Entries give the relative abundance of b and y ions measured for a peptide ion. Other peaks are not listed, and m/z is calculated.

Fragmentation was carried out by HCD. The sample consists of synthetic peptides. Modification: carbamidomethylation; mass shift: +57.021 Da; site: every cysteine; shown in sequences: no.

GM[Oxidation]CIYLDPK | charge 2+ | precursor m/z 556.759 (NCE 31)
• 147.113=105 = y1
• 205.064=198 = b2
• 244.166=999 = y2
• 359.193=115 = y3
• 365.095=177 = b3
• 454.731=21 = y7 2+
• 472.277=73 = y4
• 478.179=35 = b4
• 528.249=239 = y8 2+
• 635.340=292 = y5
• 641.242=24 = b5
• 748.424=132 = y6
• 908.455=371 = y7

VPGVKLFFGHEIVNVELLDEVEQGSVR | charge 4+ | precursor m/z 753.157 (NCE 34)
• 175.119=434 = y1
• 197.128=148 = b2
• 254.150=140 = b3
• 274.187=129 = y2
• 353.218=105 = b4
• 361.219=134 = y3
• 418.241=590 = y4
• 513.289=55 = b14 3+
• 546.299=512 = y5
• 546.312=512 = b15 3+
• 606.332=289 = b11 2+
• 662.874=302 = b12 2+
• 675.342=999 = y6
• 712.408=345 = b13 2+
• 769.430=828 = b14 2+
• 774.410=465 = y7
• 818.964=509 = b15 2+
• 883.485=912 = b16 2+
• 903.453=272 = y8
• 940.027=299 = b17 2+
• 1018.480=511 = y9
• 1054.083=119 = b19 2+
• 1131.564=150 = y10
• 1244.648=74 = y11

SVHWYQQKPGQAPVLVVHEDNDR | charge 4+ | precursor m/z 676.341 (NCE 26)
• 175.119=78 = y1
• 187.108=26 = b2
• 324.167=265 = b3
• 393.162=193 = y6 2+
• 401.188=14 = b6 2+
• 404.189=47 = y3
• 442.696=92 = y7 2+
• 492.231=46 = y8 2+
• 510.246=114 = b4
• 519.216=48 = y4
• 529.264=49 = b8 2+
• 548.773=14 = y9 2+
• 549.281=241 = y15 3+
• 577.791=15 = b9 2+
• 591.980=38 = y16 3+
• 646.833=124 = y11 2+
• 648.258=176 = y5
• 673.309=71 = b5
• 677.352=999 = y18 3+
• 682.352=59 = y12 2+
• 685.702=30 = b18 3+
• 705.849=70 = b12 2+
• 728.716=27 = b19 3+
• 731.706=222 = y19 3+
• 746.381=16 = y13 2+
• 767.059=17 = b20 3+
• 774.892=70 = y14 2+
• 785.317=234 = y6
• 793.733=359 = y20 3+
• 801.368=93 = b6
• 803.910=87 = b14 2+
• 823.418=630 = y15 2+
• 839.419=120 = y21 3+
• 843.415=46 = b22 3+
• 860.452=142 = b15 2+
• 872.442=20 = y22 3+
• 884.386=122 = y7
• 887.466=30 = y16 2+
• 909.986=117 = b16 2+
• 929.426=137 = b7
• 951.495=14 = y17 2+
• 959.520=53 = b17 2+
• 983.454=42 = y8
• 1057.521=55 = b8
• 1096.538=24 = y9
• 1292.659=50 = y11

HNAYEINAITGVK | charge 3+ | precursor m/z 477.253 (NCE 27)
• 147.113=62 = y1
• 243.608=10 = b4 2+
• 252.109=90 = b2
• 303.203=82 = y3
• 308.130=63 = b5 2+
• 323.146=157 = b3
• 351.711=29 = y7 2+
• 364.672=11 = b6 2+
• 404.250=400 = y4
• 408.253=11 = y8 2+
• 421.693=27 = b7 2+
• 457.212=52 = b8 2+
• 486.210=280 = b4
• 517.334=322 = y5
• 554.306=12 = y10 2+
• 588.372=338 = y6
• 615.252=999 = b5
• 702.414=657 = y7
• 728.336=215 = b6
• 815.499=65 = y8
• 842.379=102 = b7
• 913.416=69 = b8

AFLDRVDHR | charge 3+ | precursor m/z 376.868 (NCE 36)
• 175.119=468 = y1
• 219.113=38 = b2
• 263.640=2 = y4 2+
• 312.178=999 = y2
• 341.691=59 = y5 2+
• 399.204=31 = y6 2+
• 427.205=31 = y3
• 455.746=77 = y7 2+
• 526.273=42 = y4
• 529.281=17 = y8 2+

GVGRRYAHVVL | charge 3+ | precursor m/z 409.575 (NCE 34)
• 132.102=53 = y1
• 157.097=7 = b2
• 214.119=1 = b3
• 231.170=35 = y2
• 263.664=12 = b5 2+
• 345.196=9 = b6 2+
• 351.203=1 = y6 2+
• 370.220=4 = b4
• 380.714=47 = b7 2+
• 429.253=2 = y7 2+
• 449.244=999 = b8 2+
• 498.778=153 = b9 2+
• 526.321=5 = b5
• 535.815=1 = y9 2+
• 548.312=13 = b10 2+
• 689.384=1 = b6
• 760.421=15 = b7
• 897.480=12 = b8

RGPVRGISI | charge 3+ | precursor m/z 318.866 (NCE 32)
• 132.102=630 = y1
• 214.130=353 = b2
• 219.134=216 = y2
• 283.680=944 = b5 2+
• 312.190=999 = b6 2+
• 368.732=225 = b7 2+
• 410.251=372 = b4
• 412.248=291 = b8 2+

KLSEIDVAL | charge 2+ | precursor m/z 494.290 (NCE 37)
• 132.102=922 = y1
• 203.139=434 = y2
• 242.186=73 = b2
• 329.218=53 = b3
• 343.690=9 = b6 2+
• 458.261=166 = b4
• 571.345=191 = b5
• 686.372=999 = b6
• 785.440=218 = b7
• 856.477=39 = b8

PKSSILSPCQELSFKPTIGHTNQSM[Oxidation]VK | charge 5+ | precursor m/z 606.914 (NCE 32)
• 147.113=209 = y1
• 157.097=143 = b3 2+
• 226.155=233 = b2
• 246.181=116 = y2
• 257.155=20 = b5 2+
• 313.187=133 = b3
• 313.697=40 = b6 2+
• 357.213=182 = b7 2+
• 393.217=62 = y3
• 400.219=140 = b4
• 405.740=29 = b8 2+
• 412.203=41 = y7 2+
• 443.559=157 = y12 3+
• 480.249=106 = y4
• 480.732=134 = y8 2+
• 486.257=42 = y13 3+
• 509.243=116 = y9 2+
• 513.303=403 = b5
• 564.291=339 = y15 3+
• 565.785=114 = y10 2+
• 601.986=86 = y16 3+
• 614.306=35 = b11 2+
• 616.309=71 = y11 2+
• 626.387=260 = b6
• 634.333=73 = b17 3+
• 645.000=69 = y17 3+
• 664.835=999 = y12 2+
• 670.848=34 = b12 2+
• 687.686=128 = y18 3+
• 713.419=493 = b7
• 722.350=190 = y6
• 728.882=170 = y13 2+
• 741.030=382 = y19 3+
• 770.403=74 = b21 3+
• 773.380=859 = y20 3+
• 802.391=272 = y21 3+
• 802.417=272 = y14 2+
• 823.398=267 = y7
• 845.933=255 = y15 2+
• 902.475=143 = y16 2+
• 960.457=80 = y8
• 966.996=141 = y17 2+
• 1017.478=143 = y9
• 1031.025=83 = y18 2+
• 1111.041=62 = y19 2+
• 1231.610=29 = y11
• 1328.663=162 = y12

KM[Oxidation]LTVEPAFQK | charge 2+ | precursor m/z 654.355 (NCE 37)
• 147.113=223 = y1
• 275.171=206 = y2
• 276.138=305 = b2
• 295.173=11 = b5 2+
• 359.694=23 = b6 2+
• 360.190=9 = y6 2+
• 389.222=49 = b3
• 408.220=19 = b7 2+
• 422.240=321 = y3
• 443.739=8 = b8 2+
• 490.269=31 = b4
• 493.277=68 = y4
• 581.302=4 = b10 2+
• 589.338=71 = b5
• 590.330=999 = y5
• 718.380=209 = b6
• 719.372=176 = y6
• 815.433=4 = b7
• 818.441=97 = y7
• 886.470=129 = b8
• 919.488=152 = y8
• 1032.572=147 = y9
• 1161.597=4 = b10
• 1179.608=22 = y10

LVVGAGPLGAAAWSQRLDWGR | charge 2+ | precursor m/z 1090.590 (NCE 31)
• 175.119=133 = y1
• 213.160=74 = b2
• 232.140=36 = y2
• 369.250=19 = b4
• 418.220=999 = y3
• 440.287=21 = b5
• 497.308=26 = b6
• 533.247=42 = y4
• 646.331=28 = y5
• 673.342=22 = y11 2+
• 708.860=18 = y12 2+
• 737.371=27 = y13 2+
• 842.439=97 = y15 2+
• 870.950=96 = y16 2+
• 906.469=56 = y17 2+
• 934.979=124 = y18 2+
• 984.514=197 = y19 2+
• 1034.048=30 = y20 2+
• 1473.735=19 = y13
• 1534.849=19 = b16
• 1647.933=17 = b17
• 1683.871=17 = y15
• 1762.960=631 = b18

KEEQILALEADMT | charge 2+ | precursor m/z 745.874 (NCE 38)
• 120.066=955 = y1
• 251.106=395 = y2
• 258.145=430 = b2
• 387.187=280 = b3
• 515.246=249 = b4
• 628.330=678 = b5
• 741.414=433 = b6
• 812.451=999 = b7
• 925.535=377 = b8
• 1054.578=118 = b9
• 1240.642=132 = b11

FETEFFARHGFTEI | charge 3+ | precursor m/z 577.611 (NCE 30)
• 132.102=463 = y1
• 277.118=550 = b2
• 362.192=103 = y3
• 378.166=156 = b3
• 611.786=172 = b10 2+
• 612.812=156 = y10 2+
• 677.333=117 = y11 2+
• 685.320=100 = b11 2+
• 727.857=999 = y12 2+
• 735.844=100 = b12 2+
• 792.378=365 = y13 2+
• 800.365=189 = b13 2+
• 859.442=93 = y7
• 930.479=84 = y8
• 1077.548=99 = y9
• 1224.616=118 = y10